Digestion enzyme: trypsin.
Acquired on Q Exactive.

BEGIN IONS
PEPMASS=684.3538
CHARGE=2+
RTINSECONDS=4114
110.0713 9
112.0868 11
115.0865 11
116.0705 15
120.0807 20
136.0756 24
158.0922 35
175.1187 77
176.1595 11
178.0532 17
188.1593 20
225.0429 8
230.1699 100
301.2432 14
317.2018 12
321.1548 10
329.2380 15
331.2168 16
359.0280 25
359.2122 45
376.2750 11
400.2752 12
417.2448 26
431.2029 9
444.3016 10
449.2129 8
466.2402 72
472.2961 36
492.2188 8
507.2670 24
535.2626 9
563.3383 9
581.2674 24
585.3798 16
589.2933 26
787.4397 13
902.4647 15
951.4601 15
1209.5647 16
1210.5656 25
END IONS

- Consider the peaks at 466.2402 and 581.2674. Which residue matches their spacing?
  The distance between the peaks is 115.0272, which fits the residue mass of asparagine (N) with deamidation, 115.0269.

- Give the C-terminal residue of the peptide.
  R = arginine.

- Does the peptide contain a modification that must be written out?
  Yes, it bears a TMT 6/10/11-plex tag on the N-terminus and deamidation on N6.

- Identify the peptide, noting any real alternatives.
  * (tmt)-ELISDN(deam)QYR (prob. 99%)

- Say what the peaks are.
  R-NH3 immonium at 112.0868, Y immonium at 136.0756, y1-NH3+ at 158.0922, y1+ at 175.1187, whole tag at 230.1699, y2-NH3+ at 321.1548, a1+ at 331.2168, b1+ at 359.2122, a2+ at 444.3016, y3-NH3+ at 449.2129, y3+ at 466.2402, b2+ at 472.2961, y4+ at 581.2674, b3+ at 585.3798, b5+ at 787.4397, b6+ at 902.4647

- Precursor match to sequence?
  Taking 684.3539 as the calculated m/z, the error equals -0.1 ppm.

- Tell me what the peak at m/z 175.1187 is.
  It is y1+ at m/z 175.1187: the last residue (R), charge 1+.

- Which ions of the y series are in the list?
  y1, y3 and y4.